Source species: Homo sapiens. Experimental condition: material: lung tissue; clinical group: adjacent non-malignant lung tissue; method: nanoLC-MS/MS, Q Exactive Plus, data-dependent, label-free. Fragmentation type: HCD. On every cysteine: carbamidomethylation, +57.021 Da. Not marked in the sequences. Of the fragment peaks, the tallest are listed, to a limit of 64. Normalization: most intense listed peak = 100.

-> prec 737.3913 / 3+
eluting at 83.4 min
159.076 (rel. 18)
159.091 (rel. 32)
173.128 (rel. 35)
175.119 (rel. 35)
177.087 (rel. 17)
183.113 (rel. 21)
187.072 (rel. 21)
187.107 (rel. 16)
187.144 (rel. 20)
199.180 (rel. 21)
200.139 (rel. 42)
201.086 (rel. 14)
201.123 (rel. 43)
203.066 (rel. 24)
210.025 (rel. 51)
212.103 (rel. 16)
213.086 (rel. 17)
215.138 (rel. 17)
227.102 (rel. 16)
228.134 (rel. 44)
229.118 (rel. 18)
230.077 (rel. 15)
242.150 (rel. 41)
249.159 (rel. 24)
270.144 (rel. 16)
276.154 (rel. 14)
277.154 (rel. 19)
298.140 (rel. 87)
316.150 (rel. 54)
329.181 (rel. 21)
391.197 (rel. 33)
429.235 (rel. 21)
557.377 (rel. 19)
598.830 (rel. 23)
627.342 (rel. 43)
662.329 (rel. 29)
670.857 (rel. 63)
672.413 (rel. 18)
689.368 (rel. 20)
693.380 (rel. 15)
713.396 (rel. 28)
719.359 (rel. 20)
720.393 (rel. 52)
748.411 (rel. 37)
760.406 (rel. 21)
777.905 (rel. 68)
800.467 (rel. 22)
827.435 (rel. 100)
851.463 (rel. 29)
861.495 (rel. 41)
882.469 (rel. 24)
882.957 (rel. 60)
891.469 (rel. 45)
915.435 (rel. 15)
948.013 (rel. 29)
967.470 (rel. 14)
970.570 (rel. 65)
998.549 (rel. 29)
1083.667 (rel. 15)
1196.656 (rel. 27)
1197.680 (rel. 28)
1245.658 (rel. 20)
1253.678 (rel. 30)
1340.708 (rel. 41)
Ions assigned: y1 +R at 175.119; y6 at 748.411; y7 +L at 861.495; y8 +H at 998.549; y10 +PT at 1196.656; y10^2+ at 598.830; y11 +G at 1253.678; y11^2+ at 627.342; y12 +S at 1340.708; y12^2+ at 670.857; y13^2+ +V at 720.393; y14^2+ +N[Deamidated] at 777.905; y15^2+ +V at 827.435; y16^2+ +Q at 891.469; y17^2+ +L at 948.013; b2 +DS at 203.066; b3 +L at 316.150; b4 +L at 429.235; y16-18^2+ at 882.469; y16-17^2+ at 882.957; b3-18 at 298.140; SL-28 internal at 173.128; SL-18 internal at 183.113; VS internal at 187.107; QV-28 internal at 200.139; SL internal at 201.123; QV internal at 228.134; LQ internal at 242.150
Top candidate: DSLLQVN[Deamidated]VSGPTHLNAQFLR
Posterior probability: 99%
Formula: C97H156N28O31; Calculated mass: 2209.1491 Da; Source protein: Collagen alpha-5(VI) chain (COL6A5, A8TX70); Protein positions: 1269-1288; Species: Homo sapiens